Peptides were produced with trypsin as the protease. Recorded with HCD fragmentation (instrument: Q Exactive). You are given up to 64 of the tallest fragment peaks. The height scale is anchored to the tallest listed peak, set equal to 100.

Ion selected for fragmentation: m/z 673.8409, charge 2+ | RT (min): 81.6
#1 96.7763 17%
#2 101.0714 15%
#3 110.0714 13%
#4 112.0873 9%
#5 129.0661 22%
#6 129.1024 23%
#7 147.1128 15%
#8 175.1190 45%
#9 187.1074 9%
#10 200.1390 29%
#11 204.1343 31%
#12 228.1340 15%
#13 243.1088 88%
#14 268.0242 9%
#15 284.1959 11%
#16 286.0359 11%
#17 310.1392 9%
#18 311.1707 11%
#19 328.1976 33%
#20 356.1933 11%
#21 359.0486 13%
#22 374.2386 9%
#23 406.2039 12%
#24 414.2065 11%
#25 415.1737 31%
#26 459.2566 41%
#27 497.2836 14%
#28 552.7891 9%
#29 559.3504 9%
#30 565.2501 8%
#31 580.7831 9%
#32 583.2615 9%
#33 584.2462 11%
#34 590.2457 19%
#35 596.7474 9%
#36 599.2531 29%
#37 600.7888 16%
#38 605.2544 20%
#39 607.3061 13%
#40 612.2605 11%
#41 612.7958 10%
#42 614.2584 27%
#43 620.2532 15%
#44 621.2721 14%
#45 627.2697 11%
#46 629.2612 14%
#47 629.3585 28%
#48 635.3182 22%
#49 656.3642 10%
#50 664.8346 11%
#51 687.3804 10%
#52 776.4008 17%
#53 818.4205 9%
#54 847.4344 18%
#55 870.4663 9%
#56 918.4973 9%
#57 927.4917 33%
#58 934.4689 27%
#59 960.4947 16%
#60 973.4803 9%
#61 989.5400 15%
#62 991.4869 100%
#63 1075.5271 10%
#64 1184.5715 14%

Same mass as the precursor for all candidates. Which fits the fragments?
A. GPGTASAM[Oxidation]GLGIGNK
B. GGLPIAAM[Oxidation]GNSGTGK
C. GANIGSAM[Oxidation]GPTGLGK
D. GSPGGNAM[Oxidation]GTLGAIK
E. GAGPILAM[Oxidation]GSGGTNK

C - GANIGSAM[Oxidation]GPTGLGK. The matched b and y ions number 1 for A, 3 for B, 12 for C, 2 for D and 2 for E.

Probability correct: 0.99
Identified fragments:
ion	m/z
a2+	101.07
b2+	129.07
y1-H2O+	129.10
y1+	147.11
y2-NH3+	187.11
y2+	204.13
GLG internal	228.13
b3+	243.11
a4+	328.20
b4+	356.19
y4+	374.24
y12++	552.79
y7+	629.36
precursor-H2O++	664.83
y8+	776.40
y9+	847.43
y10-CH4SO+	870.47
y11-CH4SO+	927.49
y10+	934.47
y11-H2O+	973.48
y11+	991.49